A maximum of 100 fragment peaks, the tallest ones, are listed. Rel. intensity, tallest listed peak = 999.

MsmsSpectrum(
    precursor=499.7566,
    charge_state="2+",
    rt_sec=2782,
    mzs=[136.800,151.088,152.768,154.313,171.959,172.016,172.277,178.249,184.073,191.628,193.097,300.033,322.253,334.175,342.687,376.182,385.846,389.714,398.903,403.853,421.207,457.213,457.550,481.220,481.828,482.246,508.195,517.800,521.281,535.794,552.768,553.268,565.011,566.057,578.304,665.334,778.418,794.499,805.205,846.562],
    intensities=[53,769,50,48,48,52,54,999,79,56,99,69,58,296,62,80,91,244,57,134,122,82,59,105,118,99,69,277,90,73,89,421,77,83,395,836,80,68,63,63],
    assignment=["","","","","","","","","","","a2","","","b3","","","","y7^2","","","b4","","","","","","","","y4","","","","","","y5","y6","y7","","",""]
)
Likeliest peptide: GYLSGFQAR
Estimated confidence: probable, 90%
Formula: C45H67N13O13; Intensity explained: 32%; Neutral mass: 997.499 Da; Order not fixed by the main ion series: G1-Y2, F6-R9

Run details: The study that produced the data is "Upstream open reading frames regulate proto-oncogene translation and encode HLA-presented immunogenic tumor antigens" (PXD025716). Sample organism: Homo sapiens. Sample details: material: CD34-enriched hematopoietic progenitor cells from mobilized blood; clinical group: benign (no hematological malignancy); extract: HLA class I peptides (W6/32 immunoaffinity); method: nano-LC-MS/MS, Orbitrap Fusion Lumos, CID, positive. No protease step here; the peptides were measured undigested. Precursors were fragmented using CID.